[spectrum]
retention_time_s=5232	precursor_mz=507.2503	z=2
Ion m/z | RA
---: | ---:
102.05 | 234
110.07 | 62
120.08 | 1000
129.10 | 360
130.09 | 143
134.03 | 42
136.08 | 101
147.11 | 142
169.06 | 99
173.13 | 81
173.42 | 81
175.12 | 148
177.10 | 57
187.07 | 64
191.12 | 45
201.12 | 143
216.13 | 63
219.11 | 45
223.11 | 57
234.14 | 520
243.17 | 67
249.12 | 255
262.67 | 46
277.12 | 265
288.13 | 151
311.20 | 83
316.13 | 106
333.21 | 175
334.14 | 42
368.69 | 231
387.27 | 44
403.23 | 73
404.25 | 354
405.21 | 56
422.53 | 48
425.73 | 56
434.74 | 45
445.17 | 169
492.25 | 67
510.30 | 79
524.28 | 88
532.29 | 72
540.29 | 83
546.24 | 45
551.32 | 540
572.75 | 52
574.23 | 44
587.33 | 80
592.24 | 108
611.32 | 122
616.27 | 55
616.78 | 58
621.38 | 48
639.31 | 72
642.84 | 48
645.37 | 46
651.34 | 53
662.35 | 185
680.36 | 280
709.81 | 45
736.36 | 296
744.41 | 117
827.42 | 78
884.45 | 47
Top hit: EGFEFAVSK
ID confidence: 0.99
PTMs: none
Chemical formula: C47H68N10O15
Calculated mass: 1012.4866 Da
Intensity explained: 62%
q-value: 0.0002
Neutral mass: 1012.486 Da
Residues the ladder does not order: none
Fragment ions: 147.11 is y1, 234.14 is y2, 333.21 is y3, 404.25 is y4, 551.32 is y5, 680.36 is y6, 884.45 is y8, 187.07 is b2, 334.14 is b3, 129.10 is y1-18, 130.09 is y1-17, 216.13 is y2-18, 662.35 is y6-18, 405.21 is y7-18^2, 169.06 is b2-18, 316.13 is b3-18, 445.17 is b4-18, 592.24 is b5-18, 102.05 is a1, 191.12 is internal-FA-28, 219.11 is internal-FA, 249.12 is internal-FE-28, 277.12 is internal-FE, 120.08 is immonium F

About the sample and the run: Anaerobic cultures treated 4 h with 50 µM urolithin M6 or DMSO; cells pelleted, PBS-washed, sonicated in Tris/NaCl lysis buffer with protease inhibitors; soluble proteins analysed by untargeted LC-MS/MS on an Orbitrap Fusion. Experimental condition: material: cell lysate; treatment: vehicle (DMSO); time: 4 h. Digestion: trypsin. What were the spectra measured on? Orbitrap Fusion.